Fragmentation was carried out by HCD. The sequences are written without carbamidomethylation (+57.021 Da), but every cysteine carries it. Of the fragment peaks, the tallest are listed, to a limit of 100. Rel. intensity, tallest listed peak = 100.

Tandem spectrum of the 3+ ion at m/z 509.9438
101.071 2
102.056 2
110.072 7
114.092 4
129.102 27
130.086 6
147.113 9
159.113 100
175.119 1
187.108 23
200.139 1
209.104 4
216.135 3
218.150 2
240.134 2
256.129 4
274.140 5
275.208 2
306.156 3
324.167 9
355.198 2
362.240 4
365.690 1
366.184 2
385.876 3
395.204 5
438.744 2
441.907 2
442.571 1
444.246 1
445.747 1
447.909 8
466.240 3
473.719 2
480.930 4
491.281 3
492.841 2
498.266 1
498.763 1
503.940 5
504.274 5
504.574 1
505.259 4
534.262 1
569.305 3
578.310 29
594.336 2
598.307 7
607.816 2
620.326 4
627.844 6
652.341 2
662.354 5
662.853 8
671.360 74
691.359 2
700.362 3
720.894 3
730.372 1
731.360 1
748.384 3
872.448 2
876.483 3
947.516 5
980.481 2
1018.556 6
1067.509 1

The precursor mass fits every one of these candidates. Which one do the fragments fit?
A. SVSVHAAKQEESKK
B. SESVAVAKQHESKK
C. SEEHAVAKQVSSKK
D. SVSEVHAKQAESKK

A, sequence SVSVHAAKQEESKK.

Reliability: high
Fragment assignments:
y1	147.113
y2	275.208
y3	362.240
y4	491.281
y5	620.326
y6	748.384
y7	876.483
y7++	438.744
y8	947.516
y9	1018.556
y10++	578.310
y11++	627.844
y12++	671.360
y12+++	447.909
y13++	720.894
y13+++	480.930
b2	187.108
b3	274.140
b7	652.341
b13++	691.359
y1-H2O	129.102
y1-NH3	130.086
y6-H2O	730.372
y6-NH3	731.360
y6-H2O++	365.690
y6-NH3++	366.184
y10-H2O++	569.305
y12-H2O++	662.354
y12-NH3++	662.853
b3-H2O	256.129
b4-H2O	355.198
b9-H2O++	445.747
a2	159.113
precursor-H2O+++	503.940
int AK	200.139
int HA	209.104
int SK	216.135
int SVH-H2O	306.156
int SVH	324.167
int SVHA	395.204
Q immonium	101.071
E immonium	102.056
H immonium	110.072
precursor-H2O+++ iso1	504.274